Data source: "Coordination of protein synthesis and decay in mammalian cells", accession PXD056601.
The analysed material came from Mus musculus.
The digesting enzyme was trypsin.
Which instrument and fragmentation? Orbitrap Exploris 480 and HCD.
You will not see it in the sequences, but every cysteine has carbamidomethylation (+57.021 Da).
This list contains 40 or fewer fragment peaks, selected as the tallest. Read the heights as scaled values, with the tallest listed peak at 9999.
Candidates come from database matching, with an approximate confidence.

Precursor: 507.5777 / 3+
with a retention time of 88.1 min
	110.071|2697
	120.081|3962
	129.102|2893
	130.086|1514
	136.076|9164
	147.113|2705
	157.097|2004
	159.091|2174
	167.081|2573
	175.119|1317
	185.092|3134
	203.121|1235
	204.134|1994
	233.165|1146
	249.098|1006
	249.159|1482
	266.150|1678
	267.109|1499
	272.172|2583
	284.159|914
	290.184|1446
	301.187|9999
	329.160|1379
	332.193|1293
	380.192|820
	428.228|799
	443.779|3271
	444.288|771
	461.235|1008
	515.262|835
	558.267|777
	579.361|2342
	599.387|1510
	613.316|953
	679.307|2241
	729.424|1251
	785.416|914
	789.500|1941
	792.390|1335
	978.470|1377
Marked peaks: Imm-H 110.07, y1-H2O 129.10, y1-NH3 130.09, Imm-Y 136.08, y1 147.11, Imm-W 159.09, a2 249.16, y3 332.19, internal LEH 380.19, y4 461.24, y9++ 558.27, y6 679.31, y7 792.39, y8 978.47
Top candidate: YLEHWLSMEGQK (confident)
Elemental formula: C69H101N17O20S
Calculated monoisotopic mass: 1519.7129 Da
Error: -1.1 ppm
Backbone bonds with an ion: 7 of 11
Protein's organism: Mus musculus